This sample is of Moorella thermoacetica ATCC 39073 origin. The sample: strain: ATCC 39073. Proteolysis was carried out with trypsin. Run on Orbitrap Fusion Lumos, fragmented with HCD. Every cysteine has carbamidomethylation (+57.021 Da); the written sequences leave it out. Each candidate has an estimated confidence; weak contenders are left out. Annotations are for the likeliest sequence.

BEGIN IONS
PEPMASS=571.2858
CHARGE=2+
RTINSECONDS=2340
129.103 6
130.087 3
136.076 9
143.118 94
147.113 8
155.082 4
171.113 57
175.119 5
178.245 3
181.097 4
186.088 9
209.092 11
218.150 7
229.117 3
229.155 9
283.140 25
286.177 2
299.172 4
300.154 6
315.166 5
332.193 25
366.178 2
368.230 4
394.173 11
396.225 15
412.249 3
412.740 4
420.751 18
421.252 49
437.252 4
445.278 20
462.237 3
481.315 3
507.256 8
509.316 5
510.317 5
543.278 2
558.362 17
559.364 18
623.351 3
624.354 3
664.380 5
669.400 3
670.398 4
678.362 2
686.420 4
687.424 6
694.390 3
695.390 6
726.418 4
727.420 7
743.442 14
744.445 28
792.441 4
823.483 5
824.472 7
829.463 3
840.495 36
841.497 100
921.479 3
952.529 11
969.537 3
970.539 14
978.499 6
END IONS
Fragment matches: y1 = 175.12, y3 = 437.25, y5 = 664.38, y6 = 792.44, y7 = 921.48, y8 = 978.50, immonium Y = 136.08
First choice: YGEQNLYVR
How sure: 90%
Modified residues: none; Chemical formula: C51H76N14O16; Theoretical neutral mass: 1140.5564 Da; Precursor mass error: +0.6 ppm; Bonds covered: 6 of 8; Order not fixed by the main ion series: N5-L6, Y7-V8
Probable co-eluting peptide: AVEPGQLINAK, charge 2, m/z 570.32; its peaks: y1 = 147.11, b2 = 171.11, y2 = 218.15, b3 = 300.15, y3 = 332.19, y4 = 445.28, y5 = 558.36, y6 = 686.42, y7 = 743.44, y8 = 840.50, y9 = 969.54